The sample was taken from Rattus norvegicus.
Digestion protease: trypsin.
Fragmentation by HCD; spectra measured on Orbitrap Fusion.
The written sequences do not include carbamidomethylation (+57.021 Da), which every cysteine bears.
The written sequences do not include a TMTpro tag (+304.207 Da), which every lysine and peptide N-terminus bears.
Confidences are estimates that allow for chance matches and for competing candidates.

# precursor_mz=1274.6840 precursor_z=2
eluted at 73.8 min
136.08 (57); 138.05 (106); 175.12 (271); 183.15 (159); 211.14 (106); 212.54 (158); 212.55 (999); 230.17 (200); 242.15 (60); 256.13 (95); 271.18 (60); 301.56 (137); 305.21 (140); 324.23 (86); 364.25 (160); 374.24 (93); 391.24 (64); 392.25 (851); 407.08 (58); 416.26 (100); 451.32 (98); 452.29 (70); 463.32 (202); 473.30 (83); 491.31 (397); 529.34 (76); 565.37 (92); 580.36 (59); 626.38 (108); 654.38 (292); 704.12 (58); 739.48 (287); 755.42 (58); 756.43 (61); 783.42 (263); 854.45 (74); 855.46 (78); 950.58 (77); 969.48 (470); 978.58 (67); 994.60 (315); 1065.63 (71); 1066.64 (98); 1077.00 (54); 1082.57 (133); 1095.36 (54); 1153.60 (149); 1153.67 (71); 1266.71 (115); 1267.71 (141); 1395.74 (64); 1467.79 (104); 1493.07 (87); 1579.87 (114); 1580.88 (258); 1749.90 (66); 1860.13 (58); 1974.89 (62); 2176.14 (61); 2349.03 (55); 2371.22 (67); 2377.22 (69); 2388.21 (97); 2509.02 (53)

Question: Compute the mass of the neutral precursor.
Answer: In daltons, 2547.353, from (m/z − 1.00728) × 2.

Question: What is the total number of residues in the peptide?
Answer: 21 residues in total.

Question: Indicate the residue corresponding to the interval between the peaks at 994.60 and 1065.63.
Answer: gap=71.03; residue=alanine (A); residue mass=71.04

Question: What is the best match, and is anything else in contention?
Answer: SVYEADLAENSAPGTPILQLR, probability 99%

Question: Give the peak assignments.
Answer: y1 175.12; y3 416.26; y4 529.34; y6 739.48; y9 994.60; y10 1065.63; y12 1266.71; y15 1579.87; b1 392.25; b2 491.31; b3 654.38; b4 783.42; b5 854.45; b6 969.48; b7 1082.57; b8 1153.60; y2-NH3 271.18; b2-H2O 473.30; a1 364.25; a2 463.32; a3 626.38; a4 755.42; PI-CO internal 183.15; PI internal 211.14; LQ internal 242.15; SAP internal 256.13; PIL internal 324.23; PILQ internal 452.29; PILQL internal 565.37; immonium Y 136.08; tag ion 305.21; b5+i 855.46; y12+i 1267.71

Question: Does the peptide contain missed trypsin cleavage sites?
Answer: Missed sites: 0.

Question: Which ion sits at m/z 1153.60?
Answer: m/z 1153.60 represents b8, namely the first 8 residues (SVYEADLA), charge 1+.